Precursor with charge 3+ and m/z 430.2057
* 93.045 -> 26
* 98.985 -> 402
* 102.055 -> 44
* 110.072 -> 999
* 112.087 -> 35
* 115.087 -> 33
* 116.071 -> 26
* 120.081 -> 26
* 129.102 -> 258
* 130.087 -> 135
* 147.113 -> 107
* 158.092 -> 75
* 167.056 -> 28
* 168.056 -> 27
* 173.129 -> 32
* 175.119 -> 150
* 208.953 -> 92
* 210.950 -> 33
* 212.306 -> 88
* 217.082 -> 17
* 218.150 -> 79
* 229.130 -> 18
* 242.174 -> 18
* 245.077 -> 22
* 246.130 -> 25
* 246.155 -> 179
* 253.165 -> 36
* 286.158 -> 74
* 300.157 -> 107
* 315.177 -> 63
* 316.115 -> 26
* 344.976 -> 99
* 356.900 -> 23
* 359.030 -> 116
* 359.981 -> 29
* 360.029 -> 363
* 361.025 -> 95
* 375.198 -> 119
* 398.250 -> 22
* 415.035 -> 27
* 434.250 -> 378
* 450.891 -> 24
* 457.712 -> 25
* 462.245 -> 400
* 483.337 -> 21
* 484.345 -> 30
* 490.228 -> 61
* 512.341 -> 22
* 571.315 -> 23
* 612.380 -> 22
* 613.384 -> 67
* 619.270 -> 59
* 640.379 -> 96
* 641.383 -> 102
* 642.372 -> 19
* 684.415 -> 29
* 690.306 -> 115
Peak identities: 102.055 -> immonium E | 110.072 -> immonium H | 112.087 -> immonium R-NH3 | 120.081 -> immonium F | 158.092 -> b3 2+ | 175.119 -> y1 | 217.082 -> internal ED-CO | 229.130 -> y2-NH3 | 245.077 -> internal ED | 246.155 -> y2 | 300.157 -> b5 2+ | 315.177 -> b3 | 316.115 -> internal AED | 375.198 -> y3 | 434.250 -> a4 | 457.712 -> b8 2+ | 462.245 -> b4 | 490.228 -> y4 | 619.270 -> y5 | 690.306 -> y6
Candidates, best first: {"RASFHAEDEAR": 0.99}
Modifications: none | Molecular formula: C53H81N19O19 | Mass error: -0.3 ppm | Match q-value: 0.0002 | Residues whose order the peaks leave open: R1-S3

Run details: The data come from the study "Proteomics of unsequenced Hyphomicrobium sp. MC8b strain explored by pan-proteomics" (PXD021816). Source organism: Hyphomicrobium sp. MC8b. Conditions of this sample: strain: MC8b; material: cells; medium: mineral minimal medium; time: exponential phase; genome: PRJEB40967. Proteolytic enzyme: trypsin. The experiment used Q Exactive HF as its mass spectrometer.